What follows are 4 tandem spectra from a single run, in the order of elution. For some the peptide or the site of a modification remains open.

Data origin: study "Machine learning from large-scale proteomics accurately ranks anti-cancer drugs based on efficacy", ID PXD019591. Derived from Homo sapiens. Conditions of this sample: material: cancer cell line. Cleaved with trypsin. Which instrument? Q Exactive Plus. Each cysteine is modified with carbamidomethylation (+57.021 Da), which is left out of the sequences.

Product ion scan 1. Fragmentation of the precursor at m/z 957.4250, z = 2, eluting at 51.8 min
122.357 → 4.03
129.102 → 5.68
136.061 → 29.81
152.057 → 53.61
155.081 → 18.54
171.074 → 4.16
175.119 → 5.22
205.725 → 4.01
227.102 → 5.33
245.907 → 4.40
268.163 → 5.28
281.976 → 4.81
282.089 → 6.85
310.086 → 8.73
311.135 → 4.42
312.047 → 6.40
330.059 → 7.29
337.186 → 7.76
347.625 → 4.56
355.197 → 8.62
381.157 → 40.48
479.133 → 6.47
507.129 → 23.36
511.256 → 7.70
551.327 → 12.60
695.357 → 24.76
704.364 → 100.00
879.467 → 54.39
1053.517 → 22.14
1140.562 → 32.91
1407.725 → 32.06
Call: not identified

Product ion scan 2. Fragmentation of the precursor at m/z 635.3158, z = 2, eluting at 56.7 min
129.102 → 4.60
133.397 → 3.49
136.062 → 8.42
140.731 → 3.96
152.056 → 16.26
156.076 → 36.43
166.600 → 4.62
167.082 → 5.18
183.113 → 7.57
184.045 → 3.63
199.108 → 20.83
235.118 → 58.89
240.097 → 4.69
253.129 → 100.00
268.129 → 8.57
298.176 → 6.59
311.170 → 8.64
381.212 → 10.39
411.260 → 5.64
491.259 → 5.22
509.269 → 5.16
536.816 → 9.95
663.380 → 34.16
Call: no confident match

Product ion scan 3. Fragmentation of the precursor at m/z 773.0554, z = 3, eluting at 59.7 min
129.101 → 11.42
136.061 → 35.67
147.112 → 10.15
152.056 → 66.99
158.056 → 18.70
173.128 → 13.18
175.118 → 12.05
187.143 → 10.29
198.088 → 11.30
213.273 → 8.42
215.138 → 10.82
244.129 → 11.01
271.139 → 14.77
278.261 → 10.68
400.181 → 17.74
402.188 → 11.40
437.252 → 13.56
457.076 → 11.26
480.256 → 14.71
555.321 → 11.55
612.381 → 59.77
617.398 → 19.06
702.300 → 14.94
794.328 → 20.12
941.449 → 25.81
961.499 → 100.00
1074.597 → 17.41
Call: unassigned

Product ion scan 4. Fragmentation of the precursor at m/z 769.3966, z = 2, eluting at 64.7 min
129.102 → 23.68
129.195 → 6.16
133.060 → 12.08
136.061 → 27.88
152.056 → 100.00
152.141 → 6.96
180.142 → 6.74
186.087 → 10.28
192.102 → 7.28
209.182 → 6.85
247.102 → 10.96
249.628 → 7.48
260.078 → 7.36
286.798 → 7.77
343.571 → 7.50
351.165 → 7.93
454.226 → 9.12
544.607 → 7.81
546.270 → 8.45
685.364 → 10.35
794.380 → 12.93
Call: none found